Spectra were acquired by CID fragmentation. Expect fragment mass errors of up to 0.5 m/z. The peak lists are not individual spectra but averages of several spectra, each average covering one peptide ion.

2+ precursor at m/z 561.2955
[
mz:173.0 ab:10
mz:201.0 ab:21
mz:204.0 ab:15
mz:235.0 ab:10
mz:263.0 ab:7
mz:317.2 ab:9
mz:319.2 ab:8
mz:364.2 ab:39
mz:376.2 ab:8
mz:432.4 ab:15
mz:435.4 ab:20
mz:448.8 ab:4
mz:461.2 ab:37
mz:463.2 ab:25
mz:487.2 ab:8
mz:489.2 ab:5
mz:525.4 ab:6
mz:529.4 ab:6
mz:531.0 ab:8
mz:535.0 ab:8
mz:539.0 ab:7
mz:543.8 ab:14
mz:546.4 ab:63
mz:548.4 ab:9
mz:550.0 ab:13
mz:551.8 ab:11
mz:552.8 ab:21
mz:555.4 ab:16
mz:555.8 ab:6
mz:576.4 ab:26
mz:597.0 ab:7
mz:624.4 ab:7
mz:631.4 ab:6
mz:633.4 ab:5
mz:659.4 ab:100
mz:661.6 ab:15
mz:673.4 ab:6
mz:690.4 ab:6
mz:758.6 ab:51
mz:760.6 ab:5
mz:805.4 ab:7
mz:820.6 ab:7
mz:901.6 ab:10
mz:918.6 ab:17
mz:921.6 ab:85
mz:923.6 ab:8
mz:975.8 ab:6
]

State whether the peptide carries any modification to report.
None to report.

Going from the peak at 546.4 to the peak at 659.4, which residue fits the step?
The peaks are 113.0 apart, matching leucine or isoleucine (L/I) with residue mass 113.1.

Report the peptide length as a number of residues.
10 amino acid residues.

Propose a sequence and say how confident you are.
1. AEYVLNDIGK: high, 99%

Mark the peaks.
a2 = 173.0; b2 = 201.0; y2 = 204.0; y3 = 317.2; b3 = 364.2; y4 = 432.4; a4 = 435.4; y8 2+ = 461.2; b4 = 463.2; y5-NH3 = 529.4; y5 = 546.4; a5 = 548.4; b5 = 576.4; y6 = 659.4; b6-NH3 = 673.4; b6 = 690.4; y7 = 758.6; b7 = 805.4; b8-NH3 = 901.6; b8 = 918.6; y8 = 921.6

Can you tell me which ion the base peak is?
The peak at m/z 659.4 is the ion y6, which here means the last 6 residues (LNDIGK), charge 1+.

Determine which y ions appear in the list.
y2, y3, y4, y5, y6, y7 and y8.

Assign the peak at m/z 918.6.
The m/z 918.6 peak is b8, meaning the first 8 residues (AEYVLNDI), charge 1+.

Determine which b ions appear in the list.
b2, b3, b4, b5, b6, b7 and b8.